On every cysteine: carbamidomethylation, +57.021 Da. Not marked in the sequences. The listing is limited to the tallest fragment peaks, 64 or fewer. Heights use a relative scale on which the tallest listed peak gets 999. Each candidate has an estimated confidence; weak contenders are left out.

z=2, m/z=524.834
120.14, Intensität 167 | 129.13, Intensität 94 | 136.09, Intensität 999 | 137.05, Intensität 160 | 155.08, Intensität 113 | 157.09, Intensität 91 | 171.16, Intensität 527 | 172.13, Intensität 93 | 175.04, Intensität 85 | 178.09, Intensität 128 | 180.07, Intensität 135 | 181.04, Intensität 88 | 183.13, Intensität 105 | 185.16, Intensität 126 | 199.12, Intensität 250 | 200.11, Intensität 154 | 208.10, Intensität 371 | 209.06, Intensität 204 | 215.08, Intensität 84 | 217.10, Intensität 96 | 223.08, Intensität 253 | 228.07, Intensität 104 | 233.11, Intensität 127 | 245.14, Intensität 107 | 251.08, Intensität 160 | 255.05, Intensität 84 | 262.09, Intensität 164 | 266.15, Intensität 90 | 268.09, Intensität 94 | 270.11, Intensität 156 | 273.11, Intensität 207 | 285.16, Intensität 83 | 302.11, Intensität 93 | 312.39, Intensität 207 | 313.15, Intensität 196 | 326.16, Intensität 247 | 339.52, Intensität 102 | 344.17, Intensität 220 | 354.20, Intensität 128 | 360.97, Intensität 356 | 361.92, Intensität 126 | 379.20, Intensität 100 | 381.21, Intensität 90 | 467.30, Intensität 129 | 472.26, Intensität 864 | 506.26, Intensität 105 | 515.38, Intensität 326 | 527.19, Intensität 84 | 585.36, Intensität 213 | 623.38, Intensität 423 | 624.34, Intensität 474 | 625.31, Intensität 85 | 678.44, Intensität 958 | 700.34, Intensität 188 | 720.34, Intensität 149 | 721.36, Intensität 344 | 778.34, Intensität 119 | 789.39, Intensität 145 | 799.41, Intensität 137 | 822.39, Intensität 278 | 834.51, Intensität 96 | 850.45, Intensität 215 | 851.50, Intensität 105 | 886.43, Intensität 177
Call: VVNLGVLAQK(+8.01)
Estimated probability: 0.99
Chemical formula: C41[13C]6H85N11[15N]2O13 | Monoisotopic mass: 1047.6532 Da | Explained intensity: 27% | Cleavages seen: 5 of 9
Assignments: 155.08 -> y1+, 171.16 -> a2+, 199.12 -> b2+, 266.15 -> y2-NH3+, 285.16 -> a3+, 312.39 -> y6++, 354.20 -> y3+, 467.30 -> y4+, 515.38 -> precursor-H2O++, 623.38 -> y6+, 678.44 -> b7-NH3+, 850.45 -> y8+, 851.50 -> y8+ isotope

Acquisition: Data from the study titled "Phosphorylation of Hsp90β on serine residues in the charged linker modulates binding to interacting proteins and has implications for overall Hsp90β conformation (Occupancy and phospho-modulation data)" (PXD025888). The biological material was derived from Homo sapiens. Instrument: Orbitrap Fusion. Fragment m/z values are accurate only to about 0.5.